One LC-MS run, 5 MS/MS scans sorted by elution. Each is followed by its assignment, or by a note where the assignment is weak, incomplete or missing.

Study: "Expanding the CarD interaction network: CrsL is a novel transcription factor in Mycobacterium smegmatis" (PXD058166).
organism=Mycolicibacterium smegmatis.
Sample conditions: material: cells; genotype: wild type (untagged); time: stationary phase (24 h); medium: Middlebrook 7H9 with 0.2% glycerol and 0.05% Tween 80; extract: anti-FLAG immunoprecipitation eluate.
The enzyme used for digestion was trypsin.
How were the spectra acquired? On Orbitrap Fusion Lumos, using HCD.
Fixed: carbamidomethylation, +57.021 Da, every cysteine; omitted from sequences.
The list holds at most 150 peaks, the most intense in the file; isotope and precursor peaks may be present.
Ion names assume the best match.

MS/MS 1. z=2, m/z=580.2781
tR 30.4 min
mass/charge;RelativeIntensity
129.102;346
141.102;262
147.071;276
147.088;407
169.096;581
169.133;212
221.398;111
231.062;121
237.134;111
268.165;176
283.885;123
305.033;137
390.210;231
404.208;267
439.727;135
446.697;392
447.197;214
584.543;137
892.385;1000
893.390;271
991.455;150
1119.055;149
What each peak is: none made
Candidate peptides: no peptide assigned
Neutral mass: 1158.542 Da

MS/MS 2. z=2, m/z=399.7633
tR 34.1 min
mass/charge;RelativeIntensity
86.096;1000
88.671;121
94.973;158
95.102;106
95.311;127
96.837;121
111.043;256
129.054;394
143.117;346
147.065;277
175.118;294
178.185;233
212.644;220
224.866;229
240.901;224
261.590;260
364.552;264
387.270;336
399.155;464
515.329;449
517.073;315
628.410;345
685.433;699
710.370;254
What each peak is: 175.118 -> y1 +R, 387.270 -> y3 +IV, 515.329 -> y4 +Q, 628.410 -> y5 +L, 685.433 -> y6 +G, 143.117 -> a2, 86.096 -> imm(L/I)
Candidate peptides:
  LGLQIVR 0.95
PTMs: none
Precursor error: -0.3 ppm
Share of listed intensity explained: 46%
Cleavages seen: 5 of 6
Neutral mass: 797.512 Da

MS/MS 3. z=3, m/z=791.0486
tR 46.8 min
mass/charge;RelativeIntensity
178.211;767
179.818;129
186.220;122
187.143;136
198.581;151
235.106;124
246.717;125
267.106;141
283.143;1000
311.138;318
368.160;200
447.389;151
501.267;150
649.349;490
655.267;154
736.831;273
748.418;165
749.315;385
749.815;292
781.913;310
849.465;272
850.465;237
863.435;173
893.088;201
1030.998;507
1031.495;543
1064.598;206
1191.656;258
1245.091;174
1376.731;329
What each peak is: none made
Candidate peptides: no peptide assigned
Neutral mass: 2370.124 Da

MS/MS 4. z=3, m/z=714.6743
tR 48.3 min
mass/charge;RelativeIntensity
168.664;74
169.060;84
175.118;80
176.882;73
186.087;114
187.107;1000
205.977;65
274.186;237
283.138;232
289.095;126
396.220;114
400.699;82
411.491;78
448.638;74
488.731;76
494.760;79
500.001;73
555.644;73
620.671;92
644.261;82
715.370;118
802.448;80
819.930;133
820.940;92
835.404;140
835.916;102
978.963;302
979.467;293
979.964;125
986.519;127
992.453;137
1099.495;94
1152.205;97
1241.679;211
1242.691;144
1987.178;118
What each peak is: 175.118 -> y1 +R, 274.186 -> y2 +V, 835.404 -> y14²⁺, 978.963 -> y17²⁺ +GTE, 186.087 -> b2 +GQ, 169.060 -> b2-NH3, 979.467 -> y17²⁺ iso1, 979.964 -> y17²⁺ iso2
Candidate peptides:
  GQGTEFDSLREYVVGDDVR 0.60
  something unlisted 0.40
Neutral mass: 2141.001 Da

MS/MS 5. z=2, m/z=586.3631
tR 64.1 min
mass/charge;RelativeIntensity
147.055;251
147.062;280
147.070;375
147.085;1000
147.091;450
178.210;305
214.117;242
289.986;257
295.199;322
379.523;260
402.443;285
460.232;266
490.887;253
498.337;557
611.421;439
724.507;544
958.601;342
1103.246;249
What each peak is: 498.337 -> y4, 611.421 -> y5 +L, 724.507 -> y6 +L, 958.601 -> y8 +SF, 214.117 -> b2 +VN
Candidate peptides:
  VNSFLLPLLR 0.90
PTMs: none
Precursor error: -0.7 ppm
Share of listed intensity explained: 32%
Cleavages seen: 4 of 9
Neutral mass: 1170.712 Da